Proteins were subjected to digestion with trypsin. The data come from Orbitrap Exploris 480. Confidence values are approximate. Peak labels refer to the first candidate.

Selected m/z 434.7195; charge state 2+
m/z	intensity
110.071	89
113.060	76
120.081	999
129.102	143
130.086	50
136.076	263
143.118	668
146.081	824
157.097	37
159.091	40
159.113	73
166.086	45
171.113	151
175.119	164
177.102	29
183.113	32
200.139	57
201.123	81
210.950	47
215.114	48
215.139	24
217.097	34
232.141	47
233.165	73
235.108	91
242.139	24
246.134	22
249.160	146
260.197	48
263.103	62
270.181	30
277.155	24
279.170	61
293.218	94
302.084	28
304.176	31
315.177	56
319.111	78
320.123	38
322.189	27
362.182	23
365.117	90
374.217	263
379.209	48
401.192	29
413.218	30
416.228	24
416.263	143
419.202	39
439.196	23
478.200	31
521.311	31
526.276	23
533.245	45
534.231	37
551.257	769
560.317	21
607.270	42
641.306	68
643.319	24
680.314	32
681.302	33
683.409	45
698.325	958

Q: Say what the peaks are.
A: imm. F at 120.081; a2 at 143.118; b2 at 171.113; y1 at 175.119; y2-NH3 at 215.114; y2 at 232.141; int. FD-CO at 235.108; int. FD at 263.103; int. FDG at 320.123; y3-NH3 at 362.182; y3 at 379.209; y4-NH3 at 419.202; y5-H2O at 533.245; y5-NH3 at 534.231; y5 at 551.257; y6-H2O at 680.314; y6-NH3 at 681.302; y6 at 698.325

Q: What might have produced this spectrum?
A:
  GLFDGFGR (prob. 0.98)

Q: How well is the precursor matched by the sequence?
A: The calculated m/z equals 434.7192; accordingly, the error equals +0.6 ppm.